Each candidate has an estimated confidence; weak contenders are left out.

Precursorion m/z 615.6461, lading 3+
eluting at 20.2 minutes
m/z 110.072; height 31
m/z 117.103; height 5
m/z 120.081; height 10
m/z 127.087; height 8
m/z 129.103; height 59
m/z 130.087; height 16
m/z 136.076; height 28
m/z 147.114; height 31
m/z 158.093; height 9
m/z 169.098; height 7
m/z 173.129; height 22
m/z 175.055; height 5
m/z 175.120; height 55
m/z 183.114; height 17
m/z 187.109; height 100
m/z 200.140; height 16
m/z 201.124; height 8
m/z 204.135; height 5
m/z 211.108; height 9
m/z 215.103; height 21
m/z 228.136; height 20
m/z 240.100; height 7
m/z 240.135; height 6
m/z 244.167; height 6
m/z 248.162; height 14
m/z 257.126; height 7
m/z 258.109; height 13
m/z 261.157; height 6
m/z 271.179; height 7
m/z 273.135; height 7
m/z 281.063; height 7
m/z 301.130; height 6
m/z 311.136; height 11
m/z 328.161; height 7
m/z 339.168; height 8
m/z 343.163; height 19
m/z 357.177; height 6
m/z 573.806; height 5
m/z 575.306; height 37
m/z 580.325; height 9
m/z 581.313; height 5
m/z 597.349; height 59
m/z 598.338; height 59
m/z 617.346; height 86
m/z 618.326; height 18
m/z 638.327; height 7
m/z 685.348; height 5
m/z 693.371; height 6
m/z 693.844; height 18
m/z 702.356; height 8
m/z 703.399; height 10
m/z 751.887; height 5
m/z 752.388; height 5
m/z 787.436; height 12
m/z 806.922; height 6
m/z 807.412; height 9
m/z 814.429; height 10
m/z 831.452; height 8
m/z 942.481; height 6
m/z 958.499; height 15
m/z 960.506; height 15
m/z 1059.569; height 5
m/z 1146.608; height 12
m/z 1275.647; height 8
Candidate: DVQVQESVEQKPTETK [99%]
Mods: none | Formula: C77H129N21O31 | Error: +0.1 ppm | Bond coverage: 12 of 15 | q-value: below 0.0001 | Precursor neutral mass: 1843.916 Da | Stretches of unproven order: D1-V2, P12-E14
Matched peaks:
m/z 147.11: y1
m/z 248.16: y2
m/z 575.31: y5
m/z 703.40: y6
m/z 831.45: y7
m/z 960.51: y8
m/z 1059.57: y9
m/z 1146.61: y10
m/z 573.81: y10 2+
m/z 1275.65: y11
m/z 638.33: y11 2+
m/z 702.36: y12 2+
m/z 751.89: y13 2+
m/z 215.10: b2
m/z 343.16: b3
m/z 129.10: y1-H2O
m/z 130.09: y1-NH3
m/z 814.43: y7-NH3
m/z 693.84: y12-NH3 2+
m/z 806.92: y14-H2O 2+
m/z 807.41: y14-NH3 2+
m/z 187.11: a2
m/z 339.17: internal VQE-H2O
m/z 357.18: internal VQE
m/z 752.39: y13 2+ iso1

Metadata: Digestion enzyme: trypsin. Fragmentation | HCD.